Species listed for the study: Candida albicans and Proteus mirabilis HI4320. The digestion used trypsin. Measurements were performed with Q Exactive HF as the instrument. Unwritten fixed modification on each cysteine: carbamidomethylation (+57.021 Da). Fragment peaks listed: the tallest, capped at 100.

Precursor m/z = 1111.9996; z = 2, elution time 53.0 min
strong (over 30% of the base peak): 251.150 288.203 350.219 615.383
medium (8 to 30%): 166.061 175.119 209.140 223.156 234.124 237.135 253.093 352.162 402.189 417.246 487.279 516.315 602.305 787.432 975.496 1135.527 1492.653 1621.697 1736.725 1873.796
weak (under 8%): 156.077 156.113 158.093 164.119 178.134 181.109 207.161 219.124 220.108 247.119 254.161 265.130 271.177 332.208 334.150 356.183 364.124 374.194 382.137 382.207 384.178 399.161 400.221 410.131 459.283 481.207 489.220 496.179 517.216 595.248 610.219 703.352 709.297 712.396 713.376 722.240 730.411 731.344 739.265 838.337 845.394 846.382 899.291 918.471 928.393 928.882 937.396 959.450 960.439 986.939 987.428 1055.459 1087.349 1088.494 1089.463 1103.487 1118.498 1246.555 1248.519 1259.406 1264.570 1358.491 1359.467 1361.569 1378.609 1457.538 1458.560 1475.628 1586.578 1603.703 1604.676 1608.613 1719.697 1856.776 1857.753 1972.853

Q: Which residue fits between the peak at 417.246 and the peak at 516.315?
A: The gap equals 99.069 and corresponds to valine (V), which has a residue mass of 99.068.

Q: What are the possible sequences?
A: LHVHDENNECGMGDVVEIR
Certainty: very strong, 99%

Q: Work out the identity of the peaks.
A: 175.119 y1 | 288.203 y2 | 417.246 y3 | 516.315 y4 | 615.383 y5 | 730.411 y6 | 787.432 y7 | 918.471 y8 | 975.496 y9 | 1135.527 y10 | 1264.570 y11 | 1378.609 y12 | 1492.653 y13 | 1621.697 y14 | 1736.725 y15 | 1873.796 y16 | 937.396 y16++ | 1972.853 y17 | 986.939 y17++ | 1055.459 y18++ | 251.150 b2 | 350.219 b3 | 487.279 b4 | 602.305 b5 | 731.344 b6 | 845.394 b7 | 1248.519 b10 | 1608.613 b14 | 158.093 y1-NH3 | 271.177 y2-NH3 | 400.221 y3-NH3 | 712.396 y6-H2O | 1118.498 y10-NH3 | 1246.555 y11-H2O | 1475.628 y13-NH3 | 1604.676 y14-NH3 | 1719.697 y15-NH3 | 1856.776 y16-NH3 | 928.393 y16-H2O++ | 928.882 y16-NH3++ | 332.208 b3-H2O | 223.156 a2 | 459.283 a4 | 703.352 a6 | 1103.487 prec-NH3++ | 209.140 int. HV-CO | 237.135 int. HV | 253.093 int. HD | 352.162 int. VHD | 364.124 int. HDE-H2O | 374.194 int. HVH | 382.137 int. HDE | 481.207 int. VHDE | 489.220 int. HVHD | 496.179 int. HDEN

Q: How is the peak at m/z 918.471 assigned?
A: The peak at m/z 918.471 belongs to y8, i.e. the last 8 residues (MGDVVEIR), charge 1+.

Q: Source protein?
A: Small ribosomal subunit protein uS17 (rpsQ, B4F1J3, Proteus mirabilis), residues 44 to 62.

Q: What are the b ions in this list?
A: b2, b3, b4, b5, b6, b7, b10 and b14.